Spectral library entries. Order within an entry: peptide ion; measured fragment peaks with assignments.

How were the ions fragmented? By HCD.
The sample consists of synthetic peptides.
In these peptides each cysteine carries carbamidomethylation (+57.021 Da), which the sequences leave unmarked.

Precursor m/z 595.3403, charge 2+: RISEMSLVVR
586.827(100.00)[precursor-NH3++] 175.119(83.42)[y1] 129.102(67.60) 817.423(37.59)[b7] 920.486(34.11)[y8] 916.491(30.01)[b8]
147.113(28.75) 1033.575(27.62)[y9] 987.567(23.78)[a9] 120.081(22.67) 225.171(21.46) 888.497(21.01)[a8]
586.334(20.90)[precursor-H2O++] 130.087(19.94) 257.161(17.50)[y2-NH3] 789.429(16.92)[a7] 704.338(16.35)[b6] 1015.553(16.15)[b9]
157.109(15.09)[y1-H2O] 800.398(14.23)[b7-NH3] 112.087(13.77)[immonium R-NH3] 158.092(11.72)[y1-NH3] 183.150(11.52) 486.266(10.95)[b4]
1130.624(10.45) 686.326(10.10)[b6-H2O] 136.076(9.66) 899.465(9.35)[b8-NH3] 201.123(8.75)[IS internal] 115.087(8.55)
110.071(8.22) 687.316(7.81)[b6-NH3] 600.297(7.64) 858.448(7.40) 142.098(7.20) 258.145(7.15)
573.370(6.78)[y5] 215.140(6.46) 260.197(6.45) 116.071(6.39) 704.431(6.30) 140.082(6.13)
871.474(5.97) 816.398(5.90) 580.331(5.89) 1043.536(5.78) 358.108(5.71) 469.238(5.61)[b4-NH3]
730.379(5.47) 253.166(5.42)[b2-NH3] 274.187(5.06)[y2] 934.480(4.99) 211.144(4.92) 577.821(4.88)
642.331(4.82) 617.308(4.79)[b5] 486.340(4.73)[y4] 833.462(4.71)[y7] 538.794(4.69) 251.150(4.68)
204.134(4.63) 326.209(4.61) 400.196(4.59) 240.135(4.54)
Match confidence: 99%

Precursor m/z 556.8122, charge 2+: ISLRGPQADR
175.119(100.00)[y1] 938.506(82.55)[b9] 548.303(65.05)[precursor-NH3++] 547.807(51.50)[precursor-H2O++] 643.316(48.15)[y6] 982.509(26.70)[y9-NH3]
470.310(17.83)[b4] 129.103(16.95) 201.123(16.22)[b2] 956.516(15.76) 895.473(15.62)[y8-NH3] 586.297(14.04)[y5]
782.390(13.86)[y7-NH3] 173.128(13.49)[a2] 539.284(10.96) 752.444(9.18)[b7] 463.760(9.10) 158.092(8.69)[y1-NH3]
866.486(8.46) 541.810(8.14) 823.480(7.81)[b8] 112.087(7.53)[immonium R-NH3] 443.270(7.45) 535.797(7.22)
456.754(6.96)[y8++] 500.269(6.93)[y9++] 448.241(6.71)[y8-NH3++] 147.113(6.55) 770.421(6.44) 120.081(6.17)
491.759(6.09)[y9-NH3++] 273.119(5.95)[y2-NH3] 296.197(5.05)[b3-H2O] 442.772(4.99) 219.150(4.91) 910.477(4.85)
455.743(4.34) 688.341(4.31) 115.087(4.17) 560.566(4.15) 507.271(4.06) 340.199(4.06)
534.795(4.05) 391.699(3.98)[y7-NH3++] 400.214(3.95)[y7++] 253.165(3.88) 526.796(3.81) 965.491(3.79)
547.292(3.74) 553.099(3.73) 361.184(3.67)[y3] 541.316(3.65) 344.159(3.61)[y3-NH3] 187.071(3.50)[AD internal]
130.086(3.41) 626.297(3.32) 113.071(3.31) 921.493(3.30) 453.286(3.20)[b4-NH3] 703.401(3.13)
157.109(3.07)[y1-H2O] 116.071(3.06) 290.146(3.06)[y2] 669.369(3.06)
Match confidence: 99%